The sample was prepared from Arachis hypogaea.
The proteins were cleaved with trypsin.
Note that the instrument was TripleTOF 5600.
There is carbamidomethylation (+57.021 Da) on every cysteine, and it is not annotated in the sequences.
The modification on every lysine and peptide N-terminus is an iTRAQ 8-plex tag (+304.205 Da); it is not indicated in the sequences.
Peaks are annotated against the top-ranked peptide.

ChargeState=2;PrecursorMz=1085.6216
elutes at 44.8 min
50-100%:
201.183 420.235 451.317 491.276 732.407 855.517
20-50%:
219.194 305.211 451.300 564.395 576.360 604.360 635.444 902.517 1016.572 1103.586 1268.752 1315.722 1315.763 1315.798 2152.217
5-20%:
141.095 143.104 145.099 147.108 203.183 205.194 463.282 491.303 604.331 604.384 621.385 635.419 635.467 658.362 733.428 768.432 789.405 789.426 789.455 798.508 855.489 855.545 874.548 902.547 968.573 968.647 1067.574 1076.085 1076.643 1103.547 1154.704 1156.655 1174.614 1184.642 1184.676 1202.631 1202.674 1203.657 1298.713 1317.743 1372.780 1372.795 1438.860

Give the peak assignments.
451.317 -> y1, 420.235 -> b1, 855.517 -> y5, 732.407 -> b4, 491.276 -> b2, 1016.572 -> b7, 564.395 -> y2, 1103.586 -> b8, 902.517 -> b6, 604.360 -> b3, 305.211 -> cleaved tag, 1315.763 -> b10, 576.360 -> a3, 635.444 -> y3, 1268.752 -> y9, 1154.704 -> y8, 968.573 -> y6, 1203.657 -> b9 M+1, 789.455 -> b5, 798.508 -> y4, 1438.860 -> y11, 1202.674 -> b9, 1076.643 -> p-H2O++, 463.282 -> a2, 1184.642 -> b9-H2O, 1372.780 -> b11, 1298.713 -> b10-NH3

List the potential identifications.
1) DALQGLNSVIGYAIK	0.99

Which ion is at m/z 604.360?
The ion observed at m/z 604.360 is b3. It represents the first 3 residues (DAL), charge 1+.

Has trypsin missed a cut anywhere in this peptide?
Missed cleavages: none.